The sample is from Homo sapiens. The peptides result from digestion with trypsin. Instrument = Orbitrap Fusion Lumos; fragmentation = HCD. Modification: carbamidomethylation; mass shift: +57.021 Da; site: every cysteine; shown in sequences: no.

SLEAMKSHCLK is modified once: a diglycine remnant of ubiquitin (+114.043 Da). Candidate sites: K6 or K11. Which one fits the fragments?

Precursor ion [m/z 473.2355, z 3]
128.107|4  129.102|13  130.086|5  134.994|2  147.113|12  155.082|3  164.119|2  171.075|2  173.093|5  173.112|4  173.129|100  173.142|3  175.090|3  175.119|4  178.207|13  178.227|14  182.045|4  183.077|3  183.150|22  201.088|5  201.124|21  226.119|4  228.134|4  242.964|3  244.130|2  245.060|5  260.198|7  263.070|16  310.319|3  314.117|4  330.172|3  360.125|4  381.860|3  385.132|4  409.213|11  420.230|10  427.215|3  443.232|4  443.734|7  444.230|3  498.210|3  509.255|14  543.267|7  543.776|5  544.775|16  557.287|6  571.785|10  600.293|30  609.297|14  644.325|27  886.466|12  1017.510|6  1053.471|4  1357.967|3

K6, not K11, is consistent with y1 at 147.113, y3 at 420.230 and y5 at 644.325. Site assignment: K6 (SLEAMK(gg)SHCLK).

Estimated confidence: 0.99
Assignments: 129.102 = y1-H2O | 130.086 = y1-NH3 | 147.113 = y1 | 173.093 = int. EA-CO | 173.129 = a2 | 183.077 = int. EA-H2O | 201.088 = int. EA | 201.124 = b2 | 260.198 = y2 | 330.172 = b3 | 385.132 = int. SHC | 420.230 = y3 | 443.734 = y6^2 | 444.230 = y10^3 | 509.255 = y7^2 | 544.775 = y8^2 | 557.287 = y4 | 600.293 = y9-H2O^2 | 609.297 = y9^2 | 644.325 = y5 | 886.466 = y6 | 1017.510 = y7